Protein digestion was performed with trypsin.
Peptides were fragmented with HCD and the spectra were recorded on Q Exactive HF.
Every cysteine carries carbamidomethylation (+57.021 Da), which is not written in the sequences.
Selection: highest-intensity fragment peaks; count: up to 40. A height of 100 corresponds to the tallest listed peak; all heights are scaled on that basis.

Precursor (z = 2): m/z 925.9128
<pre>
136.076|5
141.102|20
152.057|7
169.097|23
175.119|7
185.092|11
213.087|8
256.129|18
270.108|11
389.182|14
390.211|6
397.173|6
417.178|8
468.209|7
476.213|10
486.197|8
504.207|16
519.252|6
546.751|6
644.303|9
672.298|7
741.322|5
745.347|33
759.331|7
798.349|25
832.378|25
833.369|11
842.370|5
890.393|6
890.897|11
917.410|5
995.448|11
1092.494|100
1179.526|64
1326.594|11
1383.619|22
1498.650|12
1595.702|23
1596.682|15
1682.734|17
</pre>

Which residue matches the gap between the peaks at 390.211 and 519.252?
Subtraction gives 129.041, which matches the residue mass of glutamate (E) (129.043).

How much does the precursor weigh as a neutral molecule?
1849.811 Da, i.e. (m/z − 1.00728) × 2.

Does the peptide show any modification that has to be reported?
No modifications to list.

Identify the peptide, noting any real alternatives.
1) APSPDGFSPYSPEETNR (prob. 99%)

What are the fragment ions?
136.076 = Y immonium | 141.102 = a2 | 169.097 = b2 | 175.119 = y1 | 185.092 = int(PS) | 213.087 = int(PD) | 256.129 = b3 | 270.108 = int(PDG) | 389.182 = int(GFSP) | 390.211 = y3 | 397.173 = int(PSPD) | 417.178 = int(PDGF) | 468.209 = b5 | 504.207 = int(PDGFS) | 519.252 = y4 | 546.751 = y9^2+ | 644.303 = a7 | 672.298 = b7 | 741.322 = b8-H2O | 745.347 = y6 | 759.331 = b8 | 798.349 = y14^2+ | 832.378 = y7 | 890.393 = y16^2+ | 890.897 = y16^2+ 13C | 995.448 = y8 | 1092.494 = y9 | 1179.526 = y10 | 1326.594 = y11 | 1383.619 = y12 | 1498.650 = y13 | 1595.702 = y14 | 1682.734 = y15

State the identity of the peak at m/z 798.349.
The signal at m/z 798.349 corresponds to y14^2+, namely the last 14 residues (PDGFSPYSPEETNR), charge 2+.

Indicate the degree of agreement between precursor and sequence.
We calculate m/z 925.9132, so the error is -0.4 ppm.

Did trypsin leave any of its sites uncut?
The peptide contains none.

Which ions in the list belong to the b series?
b2, b3, b5, b7 and b8.